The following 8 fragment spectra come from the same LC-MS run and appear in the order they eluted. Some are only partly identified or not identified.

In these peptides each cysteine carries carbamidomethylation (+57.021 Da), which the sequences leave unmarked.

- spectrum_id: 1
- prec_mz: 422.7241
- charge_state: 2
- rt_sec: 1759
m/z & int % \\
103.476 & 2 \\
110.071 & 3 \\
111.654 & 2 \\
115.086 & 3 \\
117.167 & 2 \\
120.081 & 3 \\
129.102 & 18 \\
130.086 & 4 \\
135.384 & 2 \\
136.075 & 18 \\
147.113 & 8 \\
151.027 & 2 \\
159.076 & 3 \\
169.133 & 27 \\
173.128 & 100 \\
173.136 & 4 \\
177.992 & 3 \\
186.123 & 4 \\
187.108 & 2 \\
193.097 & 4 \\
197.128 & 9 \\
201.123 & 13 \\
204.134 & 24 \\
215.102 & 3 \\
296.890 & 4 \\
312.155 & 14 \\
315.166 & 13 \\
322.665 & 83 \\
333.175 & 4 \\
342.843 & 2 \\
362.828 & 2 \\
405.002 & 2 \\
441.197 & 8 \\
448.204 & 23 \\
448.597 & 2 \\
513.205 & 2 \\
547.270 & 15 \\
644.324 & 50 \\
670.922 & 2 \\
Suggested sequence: SLPVDEGK (prob. 0.99)
Precursor mass error: -0.2 ppm | Bond coverage: 6 of 7 | From protein: Bm4095 (Bm1_17505, A0A1U7F3Q3)
Fragment assignments:
m/z 129.10: y1-H2O
m/z 130.09: y1-NH3
m/z 147.11: y1
m/z 169.13: PV-CO internal
m/z 173.13: a2
m/z 186.12: y2-H2O
m/z 187.11: y2-NH3
m/z 197.13: PV internal
m/z 201.12: b2
m/z 204.13: y2
m/z 215.10: VD internal
m/z 312.16: PVD internal
m/z 315.17: y3-H2O
m/z 322.67: y6(2+)
m/z 333.18: y3
m/z 441.20: PVDE internal
m/z 448.20: y4
m/z 547.27: y5
m/z 644.32: y6

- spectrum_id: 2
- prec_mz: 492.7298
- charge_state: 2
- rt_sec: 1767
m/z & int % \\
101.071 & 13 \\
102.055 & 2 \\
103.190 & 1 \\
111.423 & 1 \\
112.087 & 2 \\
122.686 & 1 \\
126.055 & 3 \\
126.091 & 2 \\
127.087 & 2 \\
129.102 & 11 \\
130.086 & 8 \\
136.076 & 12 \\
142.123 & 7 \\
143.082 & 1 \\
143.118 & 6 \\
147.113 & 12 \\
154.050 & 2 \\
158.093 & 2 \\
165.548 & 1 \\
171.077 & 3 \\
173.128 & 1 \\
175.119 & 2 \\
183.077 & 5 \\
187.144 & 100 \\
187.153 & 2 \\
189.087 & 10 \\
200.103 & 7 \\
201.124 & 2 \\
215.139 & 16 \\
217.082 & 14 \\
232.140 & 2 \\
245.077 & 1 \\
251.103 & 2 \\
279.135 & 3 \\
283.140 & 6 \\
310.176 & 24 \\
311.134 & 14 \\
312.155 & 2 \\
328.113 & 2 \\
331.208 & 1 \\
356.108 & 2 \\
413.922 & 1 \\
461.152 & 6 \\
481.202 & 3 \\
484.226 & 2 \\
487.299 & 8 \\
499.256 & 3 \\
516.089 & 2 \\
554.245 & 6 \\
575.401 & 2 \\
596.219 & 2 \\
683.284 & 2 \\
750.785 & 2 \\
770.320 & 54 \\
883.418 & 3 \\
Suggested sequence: TLSEEDYK (prob. 0.99)
Precursor mass error: +0.3 ppm | Bond coverage: 5 of 7 | From protein: Transmembrane 9 superfamily member (Bm6514, A0A4E9ESJ7)
Fragment assignments:
m/z 102.06: Imm-E
m/z 129.10: y1-H2O
m/z 130.09: y1-NH3
m/z 136.08: Imm-Y
m/z 147.11: y1
m/z 173.13: LS-CO internal
m/z 187.14: a2
m/z 189.09: SE-CO internal
m/z 201.12: LS internal
m/z 215.14: b2
m/z 217.08: SE internal
m/z 245.08: ED internal
m/z 310.18: y2
m/z 461.15: SEED internal
m/z 554.25: y4
m/z 683.28: y5
m/z 770.32: y6

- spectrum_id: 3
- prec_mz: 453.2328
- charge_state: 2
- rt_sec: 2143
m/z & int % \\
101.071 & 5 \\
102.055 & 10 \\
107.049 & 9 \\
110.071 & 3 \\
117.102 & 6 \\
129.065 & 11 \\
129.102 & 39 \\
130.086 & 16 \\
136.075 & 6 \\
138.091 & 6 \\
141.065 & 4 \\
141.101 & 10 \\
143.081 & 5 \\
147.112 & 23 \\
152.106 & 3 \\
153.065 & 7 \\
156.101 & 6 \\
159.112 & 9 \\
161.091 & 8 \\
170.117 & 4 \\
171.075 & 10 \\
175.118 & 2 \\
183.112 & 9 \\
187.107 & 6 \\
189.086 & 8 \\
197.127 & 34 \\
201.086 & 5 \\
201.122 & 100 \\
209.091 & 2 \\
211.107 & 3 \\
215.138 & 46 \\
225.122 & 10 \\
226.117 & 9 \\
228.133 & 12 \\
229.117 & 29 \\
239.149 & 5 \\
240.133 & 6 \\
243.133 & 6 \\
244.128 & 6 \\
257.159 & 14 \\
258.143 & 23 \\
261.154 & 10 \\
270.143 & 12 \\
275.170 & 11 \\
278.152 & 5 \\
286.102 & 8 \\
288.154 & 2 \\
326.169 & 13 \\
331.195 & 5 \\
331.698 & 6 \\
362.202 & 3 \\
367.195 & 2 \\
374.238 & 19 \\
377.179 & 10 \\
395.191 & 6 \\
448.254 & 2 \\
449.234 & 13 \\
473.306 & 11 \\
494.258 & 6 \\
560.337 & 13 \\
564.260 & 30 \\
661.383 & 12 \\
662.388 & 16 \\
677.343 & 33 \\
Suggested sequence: DLIDSTNK (prob. 0.99)
Precursor mass error: +1.0 ppm | Bond coverage: 6 of 7 | From protein: Calponin-homology (CH) domain-containing protein (Bm7639, A0A4E9FH07)
Fragment assignments:
m/z 129.10: y1-H2O
m/z 130.09: y1-NH3
m/z 147.11: y1
m/z 201.12: a2
m/z 211.11: b2-H2O
m/z 225.12: y4(2+)
m/z 229.12: b2
m/z 244.13: y2-NH3
m/z 261.15: y2
m/z 362.20: y3
m/z 449.23: y4
m/z 564.26: y5
m/z 677.34: y6

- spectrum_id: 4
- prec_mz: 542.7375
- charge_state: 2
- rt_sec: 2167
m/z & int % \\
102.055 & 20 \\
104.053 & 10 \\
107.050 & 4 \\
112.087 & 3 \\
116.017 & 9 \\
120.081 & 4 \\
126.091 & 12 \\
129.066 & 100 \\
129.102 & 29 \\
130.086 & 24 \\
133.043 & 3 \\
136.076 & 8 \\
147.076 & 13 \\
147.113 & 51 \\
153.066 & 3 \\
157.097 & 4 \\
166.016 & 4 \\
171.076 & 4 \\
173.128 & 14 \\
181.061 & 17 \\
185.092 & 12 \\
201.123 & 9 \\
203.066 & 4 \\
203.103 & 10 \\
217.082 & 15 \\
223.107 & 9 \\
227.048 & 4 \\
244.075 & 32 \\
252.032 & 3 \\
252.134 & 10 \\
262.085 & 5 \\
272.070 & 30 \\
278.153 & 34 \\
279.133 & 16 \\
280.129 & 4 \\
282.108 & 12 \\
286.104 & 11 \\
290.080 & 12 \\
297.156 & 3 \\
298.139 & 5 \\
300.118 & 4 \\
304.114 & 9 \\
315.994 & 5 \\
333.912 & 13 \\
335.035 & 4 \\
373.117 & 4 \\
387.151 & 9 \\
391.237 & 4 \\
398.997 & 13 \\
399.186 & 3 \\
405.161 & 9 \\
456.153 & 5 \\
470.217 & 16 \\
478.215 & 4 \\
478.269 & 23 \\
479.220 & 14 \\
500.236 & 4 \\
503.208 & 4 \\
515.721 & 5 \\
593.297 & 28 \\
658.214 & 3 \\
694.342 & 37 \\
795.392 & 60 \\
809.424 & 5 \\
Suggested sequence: ECTTDSLMK (prob. 0.99)
Precursor mass error: +2.6 ppm | Bond coverage: 8 of 8
Fragment assignments:
m/z 102.06: a1
m/z 104.05: Imm-M
m/z 129.10: y1-H2O
m/z 130.09: y1-NH3
m/z 133.04: Imm-C(cam)
m/z 147.11: y1
m/z 173.13: SL-CO internal
m/z 185.09: TT-H2O internal
m/z 201.12: SL internal
m/z 203.07: DS internal
m/z 203.10: TT internal
m/z 217.08: TD internal
m/z 262.09: a2
m/z 272.07: b2-H2O
m/z 278.15: y2
m/z 286.10: TDS-H2O internal
m/z 290.08: b2
m/z 304.11: TDS internal
m/z 373.12: b3-H2O
m/z 391.24: y3
m/z 405.16: TTDS internal
m/z 478.22: y8(2+)
m/z 478.27: y4
m/z 593.30: y5
m/z 694.34: y6
m/z 795.39: y7

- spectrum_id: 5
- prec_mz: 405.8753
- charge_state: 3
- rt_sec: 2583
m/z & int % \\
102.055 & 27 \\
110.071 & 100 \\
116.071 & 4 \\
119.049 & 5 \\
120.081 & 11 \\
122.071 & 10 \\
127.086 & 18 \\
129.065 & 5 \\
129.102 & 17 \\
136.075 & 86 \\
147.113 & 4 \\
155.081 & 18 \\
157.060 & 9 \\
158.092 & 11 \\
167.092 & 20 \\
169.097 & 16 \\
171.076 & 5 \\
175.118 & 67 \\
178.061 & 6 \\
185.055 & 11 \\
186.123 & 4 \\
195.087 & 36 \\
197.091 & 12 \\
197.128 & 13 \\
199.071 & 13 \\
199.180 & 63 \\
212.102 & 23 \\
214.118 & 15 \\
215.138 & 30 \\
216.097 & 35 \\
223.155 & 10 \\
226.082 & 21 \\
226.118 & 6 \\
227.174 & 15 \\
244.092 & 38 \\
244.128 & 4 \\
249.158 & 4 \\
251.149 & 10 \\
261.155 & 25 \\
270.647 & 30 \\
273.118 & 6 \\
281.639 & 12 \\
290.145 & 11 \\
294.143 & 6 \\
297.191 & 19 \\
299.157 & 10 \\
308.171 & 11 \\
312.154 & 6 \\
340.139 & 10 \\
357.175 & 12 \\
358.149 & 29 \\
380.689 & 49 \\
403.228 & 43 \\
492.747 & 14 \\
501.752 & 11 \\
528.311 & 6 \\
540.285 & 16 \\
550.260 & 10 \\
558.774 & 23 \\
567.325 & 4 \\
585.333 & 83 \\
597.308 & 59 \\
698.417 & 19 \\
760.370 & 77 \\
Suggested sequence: VNEIYGHLDR (prob. 0.99)
Precursor mass error: -0.3 ppm | Bond coverage: 8 of 9 | From protein: Bm7154, isoform b (Bma-clp-1.2, A0A0K0JR49)
Fragment assignments:
m/z 102.06: Imm-E
m/z 110.07: Imm-H
m/z 136.08: Imm-Y
m/z 158.09: y1-NH3
m/z 167.09: GH-CO internal
m/z 175.12: y1
m/z 186.12: a2
m/z 195.09: GH internal
m/z 197.09: b2-NH3
m/z 214.12: b2
m/z 216.10: NE-CO internal
m/z 223.16: HL-CO internal
m/z 226.08: NE-H2O internal
m/z 244.09: NE internal
m/z 251.15: HL internal
m/z 270.65: y4(2+)
m/z 273.12: y2-NH3
m/z 290.15: y2
m/z 299.16: y5(2+)
m/z 308.17: GHL internal
m/z 357.18: NEI internal
m/z 358.15: YGH internal
m/z 380.69: y6(2+)
m/z 403.23: y3
m/z 492.75: y8-H2O(2+)
m/z 501.75: y8(2+)
m/z 540.29: y4
m/z 550.26: y9-NH3(2+)
m/z 558.77: y9(2+)
m/z 597.31: y5
m/z 760.37: y6

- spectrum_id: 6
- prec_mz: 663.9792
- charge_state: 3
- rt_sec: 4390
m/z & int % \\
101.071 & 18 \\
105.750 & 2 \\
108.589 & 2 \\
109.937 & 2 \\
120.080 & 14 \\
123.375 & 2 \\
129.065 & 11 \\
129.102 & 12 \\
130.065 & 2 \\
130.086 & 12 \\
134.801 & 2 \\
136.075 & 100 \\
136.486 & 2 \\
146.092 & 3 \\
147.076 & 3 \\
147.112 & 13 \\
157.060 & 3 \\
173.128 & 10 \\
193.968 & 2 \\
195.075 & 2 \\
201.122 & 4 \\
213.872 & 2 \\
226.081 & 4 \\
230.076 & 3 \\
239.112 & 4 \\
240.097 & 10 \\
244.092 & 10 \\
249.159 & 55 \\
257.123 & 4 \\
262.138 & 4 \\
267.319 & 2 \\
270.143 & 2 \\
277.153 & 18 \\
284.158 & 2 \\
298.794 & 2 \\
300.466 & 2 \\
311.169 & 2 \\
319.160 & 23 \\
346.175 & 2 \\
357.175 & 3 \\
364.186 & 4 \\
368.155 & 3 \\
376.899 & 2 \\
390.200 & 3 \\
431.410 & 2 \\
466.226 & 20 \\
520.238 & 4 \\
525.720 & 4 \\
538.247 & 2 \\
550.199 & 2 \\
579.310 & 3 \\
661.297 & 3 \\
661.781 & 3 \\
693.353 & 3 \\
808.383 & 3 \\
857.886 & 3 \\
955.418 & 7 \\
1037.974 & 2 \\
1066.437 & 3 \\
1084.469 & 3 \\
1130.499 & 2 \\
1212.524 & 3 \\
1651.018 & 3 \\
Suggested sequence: YLSSSIQQQM(+15.99)DNLFGDK (prob. 0.99)
Precursor mass error: +0.4 ppm | Bond coverage: 11 of 16 | From protein: Bm3738 (Bm1_42885, A0A0H5S9V5)
Fragment assignments:
m/z 101.07: Imm-Q
m/z 120.08: Imm-F
m/z 129.10: y1-H2O
m/z 130.09: y1-NH3
m/z 136.08: Imm-Y
m/z 147.11: y1
m/z 173.13: LS-CO internal
m/z 201.12: LS internal
m/z 230.08: DN internal
m/z 249.16: a2
m/z 257.12: QQ internal
m/z 262.14: y2
m/z 277.15: b2
m/z 319.16: y3
m/z 346.18: b3-H2O
m/z 364.19: b3
m/z 466.23: y4
m/z 520.24: b5-H2O
m/z 538.25: b5
m/z 579.31: y5
m/z 661.30: y11-H2O(2+)
m/z 661.78: y11-NH3(2+)
m/z 693.35: y6
m/z 808.38: y7
m/z 955.42: y8
m/z 1066.44: y9-NH3

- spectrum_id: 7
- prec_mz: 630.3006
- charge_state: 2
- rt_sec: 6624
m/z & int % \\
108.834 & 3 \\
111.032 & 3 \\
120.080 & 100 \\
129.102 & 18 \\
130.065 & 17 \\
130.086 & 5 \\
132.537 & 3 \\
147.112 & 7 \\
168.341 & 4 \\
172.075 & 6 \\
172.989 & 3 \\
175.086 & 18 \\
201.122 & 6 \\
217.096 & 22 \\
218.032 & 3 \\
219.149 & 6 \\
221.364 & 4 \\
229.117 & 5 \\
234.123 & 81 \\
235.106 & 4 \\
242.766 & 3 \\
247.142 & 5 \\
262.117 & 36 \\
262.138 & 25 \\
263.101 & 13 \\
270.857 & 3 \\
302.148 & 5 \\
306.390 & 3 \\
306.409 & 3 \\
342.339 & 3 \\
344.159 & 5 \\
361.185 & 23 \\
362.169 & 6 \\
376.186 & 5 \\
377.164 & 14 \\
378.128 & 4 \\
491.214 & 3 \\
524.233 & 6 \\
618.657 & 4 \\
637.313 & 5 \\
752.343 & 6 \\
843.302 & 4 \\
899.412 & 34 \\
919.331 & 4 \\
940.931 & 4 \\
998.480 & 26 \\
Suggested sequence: NFVFDLFDDK (prob. 0.99)
Precursor mass error: -0.3 ppm | Bond coverage: 8 of 9 | From protein: Hypothetical 111.2 kDa protein C05D11.1 in chromosome III, putative (Bm1978, A0A4E9F703)
Fragment assignments:
m/z 120.08: Imm-F
m/z 129.10: y1-H2O
m/z 130.09: y1-NH3
m/z 147.11: y1
m/z 201.12: DL-CO internal
m/z 219.15: FV-CO internal
m/z 229.12: DL internal
m/z 234.12: a2
m/z 235.11: FD-CO internal
m/z 247.14: FV internal
m/z 262.12: b2
m/z 262.14: y2
m/z 263.10: FD internal
m/z 344.16: b3-NH3
m/z 361.19: b3
m/z 362.17: VFD internal
m/z 376.19: FDL internal
m/z 377.16: y3
m/z 378.13: FDD internal
m/z 491.21: DLFD internal
m/z 524.23: y4
m/z 637.31: y5
m/z 752.34: y6
m/z 899.41: y7
m/z 998.48: y8

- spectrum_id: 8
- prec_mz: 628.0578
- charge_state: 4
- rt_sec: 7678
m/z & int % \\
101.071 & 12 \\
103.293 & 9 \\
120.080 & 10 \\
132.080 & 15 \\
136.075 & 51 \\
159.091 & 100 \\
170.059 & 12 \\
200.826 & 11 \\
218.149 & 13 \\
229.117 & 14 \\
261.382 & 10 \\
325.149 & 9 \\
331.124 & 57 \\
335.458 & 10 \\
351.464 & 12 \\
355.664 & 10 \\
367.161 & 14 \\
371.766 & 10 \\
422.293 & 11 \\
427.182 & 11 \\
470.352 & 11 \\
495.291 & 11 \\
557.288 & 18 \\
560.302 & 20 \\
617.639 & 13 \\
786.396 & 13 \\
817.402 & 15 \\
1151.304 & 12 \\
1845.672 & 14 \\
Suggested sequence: TNDLLVEIWQDYTTQEEAAAAK (prob. 0.60)
Fragment assignments:
m/z 101.07: Imm-Q
m/z 136.08: Imm-Y
m/z 159.09: Imm-W
m/z 218.15: y2
m/z 229.12: DL internal
m/z 331.12: b3
m/z 427.18: b4-NH3
m/z 557.29: b5
m/z 560.30: y6
m/z 817.40: y8

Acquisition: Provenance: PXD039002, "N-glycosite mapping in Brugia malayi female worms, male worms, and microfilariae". The sample was prepared from Brugia malayi. The study maps N-linked glycosylation sites across the proteome of the filarial parasite Brugia malayi at three host stages: adult female worms, adult male worms and microfilariae. Tryptic peptides were deglycosylated with PNGase F in 18O water, either without enrichment (total) or after Fbs1-GYR enrichment of N-glycopeptides. Each stage sample was a pooled lysate analysed in technical triplicate. Conditions of this sample: material: whole worms; time: adult female; treatment: PNGase F deglycosylation in 18O water; extract: total tryptic peptides (no enrichment). For digestion, trypsin was used. Instrument = Q Exactive; fragmentation = HCD.